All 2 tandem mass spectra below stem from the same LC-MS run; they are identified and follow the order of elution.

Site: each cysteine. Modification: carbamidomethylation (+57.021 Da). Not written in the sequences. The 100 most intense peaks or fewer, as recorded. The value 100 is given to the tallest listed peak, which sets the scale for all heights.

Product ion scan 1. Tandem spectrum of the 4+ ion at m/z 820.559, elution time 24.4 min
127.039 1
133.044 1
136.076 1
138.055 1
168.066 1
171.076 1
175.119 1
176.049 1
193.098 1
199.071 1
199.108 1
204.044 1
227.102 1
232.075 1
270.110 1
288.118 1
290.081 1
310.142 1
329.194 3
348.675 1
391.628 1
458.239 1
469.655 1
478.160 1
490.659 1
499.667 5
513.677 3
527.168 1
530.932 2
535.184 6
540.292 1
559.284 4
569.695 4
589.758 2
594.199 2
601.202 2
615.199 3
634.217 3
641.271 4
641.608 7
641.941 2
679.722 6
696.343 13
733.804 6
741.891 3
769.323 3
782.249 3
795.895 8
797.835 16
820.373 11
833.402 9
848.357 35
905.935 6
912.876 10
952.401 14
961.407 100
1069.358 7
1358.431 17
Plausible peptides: {"[Carbamyl]-CSCHGHSEACEPETGACQGCQHHTEGPR": "high"}
Cleavages seen: 18 of 27
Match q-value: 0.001
Observed mass: 3278.207 Da
What each peak is: 175.12 -> y_1, 329.19 -> y_3, 458.24 -> y_4, 559.28 -> y_5, 696.34 -> y_6, 348.68 -> y_6^2, 833.40 -> y_7, 589.76 -> y_10^2, 733.80 -> y_12^2, 769.32 -> y_13^2, 797.84 -> y_14^2, 848.36 -> y_15^2, 912.88 -> y_16^2, 961.41 -> y_17^2, 641.27 -> y_17^3, 204.04 -> b_1, 782.25 -> b_6, 391.63 -> b_6^2, 499.67 -> b_8^2, 1069.36 -> b_9, 535.18 -> b_9^2, 615.20 -> b_10^2, 1358.43 -> b_11, 679.72 -> b_11^2, 952.40 -> y_17-H2O^2, 490.66 -> b_8-H2O^2, 176.05 -> a_1, 199.11 -> EP-CO internal, 227.10 -> EP internal, 232.08 -> AC internal, 270.11 -> SEA-H2O internal, 288.12 -> SEA internal, 290.08 -> CE internal, 133.04 -> immonium C(cam), 641.61 -> y_17^3 13C, 641.94 -> y_17^3 13C2

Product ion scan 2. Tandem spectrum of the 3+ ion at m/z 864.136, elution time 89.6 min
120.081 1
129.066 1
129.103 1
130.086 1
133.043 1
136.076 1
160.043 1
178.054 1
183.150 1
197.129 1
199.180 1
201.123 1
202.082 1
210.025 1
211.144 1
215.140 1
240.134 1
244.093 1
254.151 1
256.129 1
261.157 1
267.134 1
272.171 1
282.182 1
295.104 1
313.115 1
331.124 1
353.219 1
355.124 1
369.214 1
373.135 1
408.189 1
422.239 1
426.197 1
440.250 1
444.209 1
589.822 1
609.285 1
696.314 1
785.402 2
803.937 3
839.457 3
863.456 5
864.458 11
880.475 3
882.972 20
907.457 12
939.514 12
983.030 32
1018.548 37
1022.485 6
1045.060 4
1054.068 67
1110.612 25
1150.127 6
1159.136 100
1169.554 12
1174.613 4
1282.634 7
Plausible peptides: {"SSVPLAASISAVSLEVAQPGPSNRPR": "high"}
Cleavages seen: 12 of 25
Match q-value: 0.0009
Observed mass: 2589.386 Da
What each peak is: 272.17 -> y_2, 880.48 -> y_8, 589.82 -> y_11^2, 803.94 -> y_15^2, 839.46 -> y_16^2, 882.97 -> y_17^2, 939.51 -> y_18^2, 983.03 -> y_19^2, 1018.55 -> y_20^2, 1054.07 -> y_21^2, 1110.61 -> y_22^2, 1159.14 -> y_23^2, 1045.06 -> y_21-H2O^2, 1150.13 -> y_23-H2O^2, 256.13 -> b_3-H2O, 183.15 -> PL-CO internal, 197.13 -> VP internal, 201.12 -> SI internal, 202.08 -> SN internal, 211.14 -> PL internal, 282.18 -> PLA internal, 353.22 -> PLAA internal, 440.25 -> PLAAS internal

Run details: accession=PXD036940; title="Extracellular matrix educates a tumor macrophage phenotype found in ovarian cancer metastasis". Sampled organism(s): Homo sapiens. Conditions of this sample: clinical group: ovarian cancer metastasis; extract: ECM enrichment, urea solubilization, trypsin digest. Digestion of the proteins employed trypsin. Recorded on Q Exactive.